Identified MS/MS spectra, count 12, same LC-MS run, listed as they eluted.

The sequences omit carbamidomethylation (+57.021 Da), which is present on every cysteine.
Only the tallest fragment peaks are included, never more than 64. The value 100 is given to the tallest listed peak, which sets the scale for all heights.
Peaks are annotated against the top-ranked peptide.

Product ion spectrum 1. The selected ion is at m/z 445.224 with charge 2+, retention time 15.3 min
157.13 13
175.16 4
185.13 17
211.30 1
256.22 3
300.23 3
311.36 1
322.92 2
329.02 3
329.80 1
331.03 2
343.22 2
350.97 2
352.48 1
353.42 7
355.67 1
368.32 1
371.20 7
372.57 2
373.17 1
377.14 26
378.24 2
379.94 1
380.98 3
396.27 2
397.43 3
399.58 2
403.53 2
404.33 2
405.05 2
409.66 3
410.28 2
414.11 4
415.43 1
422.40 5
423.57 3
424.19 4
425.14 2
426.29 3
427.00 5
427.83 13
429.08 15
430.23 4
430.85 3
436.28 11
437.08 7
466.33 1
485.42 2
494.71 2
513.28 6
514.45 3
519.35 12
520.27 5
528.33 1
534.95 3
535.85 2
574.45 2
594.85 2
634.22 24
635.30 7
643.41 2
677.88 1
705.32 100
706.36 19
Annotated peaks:
705.32 → y7+
377.14 → y3+
634.22 → y6+
706.36 → y7+ isotope
185.13 → b2+
157.13 → a2+ or y1-H2O+
519.35 → y5+
436.28 → precursor-H2O++
371.20 → b4+
635.30 → y6+ isotope
513.28 → b6+
520.27 → y5+ isotope
424.19 → b5-H2O+
175.16 → y1+
256.22 → b3+
409.66 → y8++
378.24 → y3+ isotope
Possible identities: {"AIADAASDR": "near certain"}

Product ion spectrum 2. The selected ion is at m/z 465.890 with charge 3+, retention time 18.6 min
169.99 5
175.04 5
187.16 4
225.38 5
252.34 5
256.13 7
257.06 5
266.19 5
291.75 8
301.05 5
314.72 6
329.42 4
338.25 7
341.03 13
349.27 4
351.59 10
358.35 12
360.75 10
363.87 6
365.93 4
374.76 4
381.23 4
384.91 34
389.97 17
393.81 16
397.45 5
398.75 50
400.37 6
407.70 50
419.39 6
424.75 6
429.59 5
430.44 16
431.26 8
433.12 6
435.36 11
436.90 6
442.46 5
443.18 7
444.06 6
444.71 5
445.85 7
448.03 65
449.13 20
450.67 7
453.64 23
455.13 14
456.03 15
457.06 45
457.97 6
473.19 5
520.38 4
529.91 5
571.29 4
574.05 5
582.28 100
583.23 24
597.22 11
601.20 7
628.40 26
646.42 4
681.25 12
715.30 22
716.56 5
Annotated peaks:
582.28 → y4+
407.70 → b8++
398.75 → b8-H2O++
384.91 → y6++
628.40 → b6+
583.23 → y4+ isotope
715.30 → b7+
681.25 → y5+
358.35 → b7++
291.75 → y4++
338.25 → y2+
256.13 → b2+
175.04 → y1+
Possible identities: {"VRDAGESVDEYR": "near certain"}

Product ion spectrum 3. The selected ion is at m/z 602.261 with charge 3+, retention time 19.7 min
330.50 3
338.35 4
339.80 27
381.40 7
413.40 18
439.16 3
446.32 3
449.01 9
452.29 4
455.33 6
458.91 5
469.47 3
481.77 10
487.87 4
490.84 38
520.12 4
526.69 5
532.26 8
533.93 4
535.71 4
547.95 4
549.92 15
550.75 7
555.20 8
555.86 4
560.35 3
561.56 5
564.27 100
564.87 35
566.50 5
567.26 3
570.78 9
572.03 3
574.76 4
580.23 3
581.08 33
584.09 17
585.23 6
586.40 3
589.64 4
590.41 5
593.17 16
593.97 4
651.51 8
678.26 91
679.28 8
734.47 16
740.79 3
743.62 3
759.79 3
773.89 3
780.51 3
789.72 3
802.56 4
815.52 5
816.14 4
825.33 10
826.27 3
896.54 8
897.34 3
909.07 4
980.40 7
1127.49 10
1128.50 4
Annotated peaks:
564.27 → b9++
678.26 → y5+
490.84 → b8++
581.08 → y4+
339.80 → y5++
413.40 → y6++
734.47 → b12++ or y12-H2O++
1127.49 → b9+
825.33 → y6+
481.77 → b8-H2O++
449.01 → y7++
896.54 → y7+
651.51 → y10++
679.28 → y5+ isotope
980.40 → b8+
455.33 → b7++
1128.50 → b9+ isotope
452.29 → y3+
897.34 → y7+ isotope
826.27 → y6+ isotope
780.51 → b6+
Possible identities: {"RYPSM[Oxidation]EEAM[Oxidation]PENYR": "near certain"}

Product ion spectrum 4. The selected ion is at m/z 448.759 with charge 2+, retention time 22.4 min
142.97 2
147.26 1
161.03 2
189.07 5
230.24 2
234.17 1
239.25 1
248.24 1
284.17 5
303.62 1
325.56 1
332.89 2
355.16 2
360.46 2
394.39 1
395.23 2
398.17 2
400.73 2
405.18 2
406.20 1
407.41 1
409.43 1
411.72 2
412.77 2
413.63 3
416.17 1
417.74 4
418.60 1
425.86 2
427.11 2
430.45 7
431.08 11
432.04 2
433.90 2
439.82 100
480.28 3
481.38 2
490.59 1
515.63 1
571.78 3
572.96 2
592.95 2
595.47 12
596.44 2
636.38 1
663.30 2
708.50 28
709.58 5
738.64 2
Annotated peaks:
439.82 → precursor-H2O++
708.50 → y6+
595.47 → y5+
709.58 → y6+ isotope
284.17 → b3-H2O+
189.07 → b2+
596.44 → y5+ isotope
Possible identities: {"STLYVVSK": "near certain"}

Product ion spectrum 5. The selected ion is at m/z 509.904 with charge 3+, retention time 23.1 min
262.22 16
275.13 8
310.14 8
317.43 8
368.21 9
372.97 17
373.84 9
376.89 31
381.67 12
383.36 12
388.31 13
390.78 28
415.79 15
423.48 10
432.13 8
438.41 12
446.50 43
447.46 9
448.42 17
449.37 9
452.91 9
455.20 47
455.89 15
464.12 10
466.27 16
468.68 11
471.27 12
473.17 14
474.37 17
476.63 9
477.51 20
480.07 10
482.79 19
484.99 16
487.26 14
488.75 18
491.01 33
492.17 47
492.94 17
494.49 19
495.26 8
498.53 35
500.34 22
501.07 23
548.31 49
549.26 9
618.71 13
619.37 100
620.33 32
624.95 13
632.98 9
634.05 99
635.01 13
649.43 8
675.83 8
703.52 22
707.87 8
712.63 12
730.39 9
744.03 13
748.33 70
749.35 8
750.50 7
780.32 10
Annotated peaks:
619.37 → y6+
634.05 → y11++
748.33 → y7+
548.31 → y5+
455.20 → b7++
491.01 → b8++
620.33 → y6+ isotope
390.78 → b6++
448.42 → y8++
262.22 → b2+
388.31 → y4+
780.32 → b6+
549.26 → y5+ isotope
275.13 → y3+
749.35 → y7+ isotope
310.14 → y6++
317.43 → b5++
Possible identities: {"NM[Oxidation]KQDFEACLGAK": "near certain"}

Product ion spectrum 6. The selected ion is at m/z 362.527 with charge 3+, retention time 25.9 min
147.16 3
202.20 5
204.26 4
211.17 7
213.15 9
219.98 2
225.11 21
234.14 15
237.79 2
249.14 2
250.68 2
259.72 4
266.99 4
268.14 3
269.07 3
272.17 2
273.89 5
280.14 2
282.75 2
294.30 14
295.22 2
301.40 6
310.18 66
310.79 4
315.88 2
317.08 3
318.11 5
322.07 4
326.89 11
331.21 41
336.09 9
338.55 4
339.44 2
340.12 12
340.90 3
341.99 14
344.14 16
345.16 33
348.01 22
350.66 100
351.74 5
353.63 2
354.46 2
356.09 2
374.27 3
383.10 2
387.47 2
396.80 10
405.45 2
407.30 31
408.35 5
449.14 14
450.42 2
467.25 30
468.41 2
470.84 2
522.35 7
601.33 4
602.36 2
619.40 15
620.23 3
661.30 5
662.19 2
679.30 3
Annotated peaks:
310.18 → y5++
331.21 → b6-H2O++
407.30 → y3+
467.25 → b4+
225.11 → b4-H2O++
619.40 → y5+
234.14 → b4++
294.30 → y2+
340.12 → b6++
396.80 → b7++
522.35 → y4+
408.35 → y3+ isotope
620.23 → y5+ isotope
147.16 → y1+
679.30 → b6+
468.41 → b4+ isotope
249.14 → b2-H2O+
282.75 → b5++
Possible identities: {"EHVTPDLFK": "near certain"}

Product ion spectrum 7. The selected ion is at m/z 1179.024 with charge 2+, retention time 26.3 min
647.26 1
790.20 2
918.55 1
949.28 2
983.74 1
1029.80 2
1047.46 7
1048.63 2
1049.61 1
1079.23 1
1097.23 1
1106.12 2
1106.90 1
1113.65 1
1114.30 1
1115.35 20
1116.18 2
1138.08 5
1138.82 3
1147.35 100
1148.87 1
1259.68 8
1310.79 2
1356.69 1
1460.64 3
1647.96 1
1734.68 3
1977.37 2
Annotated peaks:
1259.68 → y10+
1047.46 → y8+
1460.64 → y12+
1048.63 → y8+ isotope
1310.79 → b12+
918.55 → y7+
Possible identities: {"AEM[Oxidation]LYSGESNPDEKYYM[Oxidation]GIK": "very likely"}

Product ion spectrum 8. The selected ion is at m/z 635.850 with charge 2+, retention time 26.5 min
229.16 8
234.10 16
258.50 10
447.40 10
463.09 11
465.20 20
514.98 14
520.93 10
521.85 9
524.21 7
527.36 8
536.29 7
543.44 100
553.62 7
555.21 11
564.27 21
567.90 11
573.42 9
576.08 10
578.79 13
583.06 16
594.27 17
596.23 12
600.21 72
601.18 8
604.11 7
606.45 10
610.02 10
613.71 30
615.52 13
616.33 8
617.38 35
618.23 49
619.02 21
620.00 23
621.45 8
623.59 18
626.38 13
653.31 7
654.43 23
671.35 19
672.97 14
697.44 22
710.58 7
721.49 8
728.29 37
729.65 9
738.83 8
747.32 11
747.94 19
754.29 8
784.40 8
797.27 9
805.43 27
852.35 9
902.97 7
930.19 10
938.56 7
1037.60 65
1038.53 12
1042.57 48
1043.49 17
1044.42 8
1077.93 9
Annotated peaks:
543.44 → y5+
600.21 → b5+
1037.60 → b9+
1042.57 → y9+
728.29 → b6+
671.35 → y6+
1043.49 → y9+ isotope
234.10 → y2+
1038.53 → b9+ isotope
229.16 → b2+
784.40 → y7+
601.18 → b5+ isotope
938.56 → b8+
653.31 → y6-H2O+
Possible identities: {"VEEELQPLVSK": "near certain"}

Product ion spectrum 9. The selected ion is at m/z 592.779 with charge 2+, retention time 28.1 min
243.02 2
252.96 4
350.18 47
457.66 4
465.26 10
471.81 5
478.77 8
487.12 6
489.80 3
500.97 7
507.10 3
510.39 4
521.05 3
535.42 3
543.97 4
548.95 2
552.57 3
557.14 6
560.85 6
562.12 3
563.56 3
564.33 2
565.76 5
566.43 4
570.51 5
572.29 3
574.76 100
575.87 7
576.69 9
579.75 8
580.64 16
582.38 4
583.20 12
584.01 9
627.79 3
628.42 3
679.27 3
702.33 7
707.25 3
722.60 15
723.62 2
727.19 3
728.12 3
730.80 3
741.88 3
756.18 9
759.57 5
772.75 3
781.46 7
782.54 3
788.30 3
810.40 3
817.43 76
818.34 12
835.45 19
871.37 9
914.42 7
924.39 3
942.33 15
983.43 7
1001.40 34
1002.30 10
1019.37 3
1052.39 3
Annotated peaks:
817.43 → b7-H2O+
350.18 → y3+
1001.40 → b9-H2O+
835.45 → b7+
942.33 → y8+
465.26 → y4+
1002.30 → b9-H2O+ isotope
871.37 → y7+
756.18 → y6+
914.42 → b8-H2O+
702.33 → b6-H2O+
557.14 → b5+
252.96 → y2+
1019.37 → b9+
924.39 → y8-H2O+
243.02 → b2+
Possible identities: {"ELADKYDPSF": "near certain"}

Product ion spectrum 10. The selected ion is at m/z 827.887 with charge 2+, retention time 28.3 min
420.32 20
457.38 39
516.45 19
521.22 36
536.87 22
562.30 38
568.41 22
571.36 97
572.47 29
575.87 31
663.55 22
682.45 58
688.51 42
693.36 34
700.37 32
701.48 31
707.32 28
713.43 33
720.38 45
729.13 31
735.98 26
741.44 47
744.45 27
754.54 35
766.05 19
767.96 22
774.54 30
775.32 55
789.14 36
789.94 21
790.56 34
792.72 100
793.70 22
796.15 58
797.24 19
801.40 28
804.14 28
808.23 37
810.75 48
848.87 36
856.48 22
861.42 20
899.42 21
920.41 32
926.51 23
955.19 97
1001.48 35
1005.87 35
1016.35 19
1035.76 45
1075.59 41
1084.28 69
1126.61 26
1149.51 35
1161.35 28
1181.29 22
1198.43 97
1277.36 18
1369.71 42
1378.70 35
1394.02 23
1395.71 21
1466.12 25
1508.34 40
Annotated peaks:
571.36 → y5+
955.19 → b8+
1198.43 → b10+
1084.28 → b9+
1075.59 → y9+
457.38 → y4+
808.23 → b7+
700.37 → y6+
572.47 → y5+ isotope
1181.29 → b10-NH3+
1277.36 → y11+ or b11-H2O+
Possible identities: {"YVDDSEVFENPVNK": "near certain"}

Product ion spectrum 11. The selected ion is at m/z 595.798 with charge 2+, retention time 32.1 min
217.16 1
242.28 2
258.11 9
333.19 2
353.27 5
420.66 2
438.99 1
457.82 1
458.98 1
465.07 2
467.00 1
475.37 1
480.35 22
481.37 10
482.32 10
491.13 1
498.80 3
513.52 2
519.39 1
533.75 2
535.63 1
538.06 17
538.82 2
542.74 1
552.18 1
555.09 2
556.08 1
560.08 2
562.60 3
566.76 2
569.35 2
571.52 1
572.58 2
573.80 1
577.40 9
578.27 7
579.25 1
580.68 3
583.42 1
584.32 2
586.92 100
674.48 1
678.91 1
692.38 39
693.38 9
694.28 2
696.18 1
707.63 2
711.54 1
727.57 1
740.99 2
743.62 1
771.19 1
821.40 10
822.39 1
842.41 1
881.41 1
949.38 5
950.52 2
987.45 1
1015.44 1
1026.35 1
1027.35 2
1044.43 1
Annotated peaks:
586.92 → precursor-H2O++
692.38 → y5+
480.35 → y3+
482.32 → b4-NH3+
821.40 → y6+
577.40 → y4-H2O+
949.38 → y7+
353.27 → b3-NH3+
1027.35 → b8-NH3+
950.52 → y7+ isotope
822.39 → y6+ isotope
Possible identities: {"QLQEPDFWK": "near certain"}

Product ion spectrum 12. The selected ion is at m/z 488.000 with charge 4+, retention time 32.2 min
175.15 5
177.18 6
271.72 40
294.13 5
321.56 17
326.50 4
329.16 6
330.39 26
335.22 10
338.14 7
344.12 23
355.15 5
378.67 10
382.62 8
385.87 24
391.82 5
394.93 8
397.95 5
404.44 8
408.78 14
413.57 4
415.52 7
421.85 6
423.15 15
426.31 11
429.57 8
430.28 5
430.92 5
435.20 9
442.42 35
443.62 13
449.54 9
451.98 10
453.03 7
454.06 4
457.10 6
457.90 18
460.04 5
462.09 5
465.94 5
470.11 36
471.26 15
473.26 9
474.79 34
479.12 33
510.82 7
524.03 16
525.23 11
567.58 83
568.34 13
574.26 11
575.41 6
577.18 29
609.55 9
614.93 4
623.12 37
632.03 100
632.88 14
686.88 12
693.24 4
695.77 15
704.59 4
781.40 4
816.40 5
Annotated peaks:
632.03 → y10++
567.58 → y9++
271.72 → y4++
442.42 → y7++
385.87 → y6++
524.03 → y8++
408.78 → b7++
574.26 → b5+
378.67 → y9+++
816.40 → b7+
Possible identities: {"DSKNELESYILDNRPR": "near certain"}

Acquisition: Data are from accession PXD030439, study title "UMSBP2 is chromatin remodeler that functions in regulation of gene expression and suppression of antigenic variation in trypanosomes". The specimen is from Trypanosoma brucei. Sample details: material: cell lysate; treatment: affinity pull-down with TbUMSBP2 bait; extract: high-salt eluate, SDS-PAGE gel band, tryptic digest. Digestion protease: trypsin. Data were collected with CID fragmentation on LTQ Orbitrap. Fragment tolerance: 0.5 m/z.